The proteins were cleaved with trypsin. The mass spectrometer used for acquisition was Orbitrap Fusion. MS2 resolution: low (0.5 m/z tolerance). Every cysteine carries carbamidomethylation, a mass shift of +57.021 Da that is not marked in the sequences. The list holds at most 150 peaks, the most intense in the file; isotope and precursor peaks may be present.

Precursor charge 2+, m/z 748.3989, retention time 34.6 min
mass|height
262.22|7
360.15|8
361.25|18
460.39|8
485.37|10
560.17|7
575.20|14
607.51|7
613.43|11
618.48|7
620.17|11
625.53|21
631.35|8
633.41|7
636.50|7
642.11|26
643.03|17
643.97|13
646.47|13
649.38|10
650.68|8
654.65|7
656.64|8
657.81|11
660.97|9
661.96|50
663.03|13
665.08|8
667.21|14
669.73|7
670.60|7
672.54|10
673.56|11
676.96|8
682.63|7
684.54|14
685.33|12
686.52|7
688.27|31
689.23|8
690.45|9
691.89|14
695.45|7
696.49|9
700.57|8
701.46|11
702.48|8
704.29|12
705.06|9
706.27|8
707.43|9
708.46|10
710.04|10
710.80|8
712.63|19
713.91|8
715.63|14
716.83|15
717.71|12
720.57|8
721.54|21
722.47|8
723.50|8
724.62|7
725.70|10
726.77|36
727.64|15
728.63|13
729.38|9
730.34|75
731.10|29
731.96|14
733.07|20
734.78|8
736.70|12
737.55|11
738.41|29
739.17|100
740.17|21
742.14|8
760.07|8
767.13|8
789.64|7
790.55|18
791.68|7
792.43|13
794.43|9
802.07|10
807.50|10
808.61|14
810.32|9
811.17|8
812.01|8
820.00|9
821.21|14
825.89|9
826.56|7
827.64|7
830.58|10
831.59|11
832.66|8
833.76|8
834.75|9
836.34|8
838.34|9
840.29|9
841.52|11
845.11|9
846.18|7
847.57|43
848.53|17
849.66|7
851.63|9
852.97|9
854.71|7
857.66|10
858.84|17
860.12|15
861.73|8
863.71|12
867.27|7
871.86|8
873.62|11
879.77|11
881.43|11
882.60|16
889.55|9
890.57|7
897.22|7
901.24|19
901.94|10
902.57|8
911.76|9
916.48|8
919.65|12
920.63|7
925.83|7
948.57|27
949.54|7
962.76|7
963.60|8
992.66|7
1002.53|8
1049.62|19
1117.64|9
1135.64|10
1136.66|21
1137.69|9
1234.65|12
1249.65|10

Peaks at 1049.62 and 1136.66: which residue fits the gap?
The two peaks differ by 87.04; this matches serine (S), residue mass 87.03.

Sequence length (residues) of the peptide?
Its length is 14 residues.

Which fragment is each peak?
262.22  y2
361.25  y3
460.39  y4
625.53  y12++
631.35  b6-H2O
646.47  y5
649.38  b6
739.17  precursor-H2O++
790.55  y7
791.68  y7 isotope
847.57  y8
848.53  y8 isotope
948.57  y9
949.54  y9 isotope
1049.62  y10
1117.64  b11-H2O
1135.64  b11
1136.66  y11
1137.69  y11 isotope
1234.65  b12
1249.65  y12

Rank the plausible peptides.
VFLSTTGGSWVVSR - 99%

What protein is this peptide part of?
Dimethylaniline monooxygenase [N-oxide-forming] (FMO1, A0A3Q2H2F7), residues 210 to 223.

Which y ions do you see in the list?
y2, y3, y4, y5, y7, y8, y9, y10, y11 and y12.